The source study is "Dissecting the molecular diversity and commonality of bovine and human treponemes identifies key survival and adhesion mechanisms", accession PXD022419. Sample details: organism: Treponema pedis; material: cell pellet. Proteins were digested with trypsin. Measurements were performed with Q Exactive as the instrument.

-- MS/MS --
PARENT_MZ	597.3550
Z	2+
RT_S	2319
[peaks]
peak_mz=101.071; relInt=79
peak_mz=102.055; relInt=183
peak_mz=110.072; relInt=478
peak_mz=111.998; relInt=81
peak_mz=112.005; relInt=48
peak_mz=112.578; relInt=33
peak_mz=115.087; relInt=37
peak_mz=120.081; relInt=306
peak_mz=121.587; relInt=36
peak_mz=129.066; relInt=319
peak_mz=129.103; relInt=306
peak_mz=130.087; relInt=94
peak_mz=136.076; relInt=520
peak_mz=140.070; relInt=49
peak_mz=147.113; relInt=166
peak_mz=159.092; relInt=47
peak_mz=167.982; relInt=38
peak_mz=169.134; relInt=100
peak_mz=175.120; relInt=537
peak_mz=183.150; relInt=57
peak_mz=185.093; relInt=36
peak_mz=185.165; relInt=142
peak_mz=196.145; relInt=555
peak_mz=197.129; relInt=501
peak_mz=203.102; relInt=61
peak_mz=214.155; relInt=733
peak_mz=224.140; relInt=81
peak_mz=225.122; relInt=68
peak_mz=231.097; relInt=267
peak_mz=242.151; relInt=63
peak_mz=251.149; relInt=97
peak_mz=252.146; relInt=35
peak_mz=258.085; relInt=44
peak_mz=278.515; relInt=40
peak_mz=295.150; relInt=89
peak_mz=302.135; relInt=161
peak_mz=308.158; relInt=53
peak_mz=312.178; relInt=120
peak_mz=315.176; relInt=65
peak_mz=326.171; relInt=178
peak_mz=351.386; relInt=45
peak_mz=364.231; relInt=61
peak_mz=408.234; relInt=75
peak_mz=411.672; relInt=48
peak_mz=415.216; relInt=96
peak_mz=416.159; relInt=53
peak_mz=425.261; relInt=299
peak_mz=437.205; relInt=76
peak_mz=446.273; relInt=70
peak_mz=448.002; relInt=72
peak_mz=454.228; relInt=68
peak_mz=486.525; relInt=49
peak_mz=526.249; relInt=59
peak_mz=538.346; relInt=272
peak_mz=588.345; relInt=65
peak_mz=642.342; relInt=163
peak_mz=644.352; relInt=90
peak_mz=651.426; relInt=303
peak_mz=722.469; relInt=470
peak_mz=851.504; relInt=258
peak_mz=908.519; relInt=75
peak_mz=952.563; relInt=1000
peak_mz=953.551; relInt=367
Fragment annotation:
* 175.120 = y1 +R
* 312.178 = y2 +H
* 425.261 = y3 +L
* 538.346 = y4 +I
* 651.426 = y5 +L
* 722.469 = y6 +A
* 851.504 = y7 +E
* 952.563 = y8 +T
* 242.151 = b2 +QI
* 295.150 = y2-NH3
* 408.234 = y3-NH3
* 224.140 = b2-H2O
* 225.122 = b2-NH3
* 326.171 = b3-NH3
* 454.228 = b4-H2O
* 526.249 = b5-NH3
* 101.071 = a1
* 214.155 = a2
* 588.345 = prec-H2O^2
* 203.102 = TE-CO internal
* 231.097 = TE internal
* 251.149 = LH internal
* 302.135 = TEA internal
* 102.055 = immonium E
* 110.072 = immonium H
Candidate: QITEALILHR
ID confidence: 99%
PTMs: none
Molecular formula: C53H92N16O15
Calculated mass: 1192.6928 Da
Mass error: +2.2 ppm
Intensity explained: 55%
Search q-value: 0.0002
Source protein: Peptide ABC transporter ATPase (TPE_2089, S6A1C2)
Residues: 117-126
Measured neutral mass: 1192.695 Da
Residues the ladder does not order: Q1-I2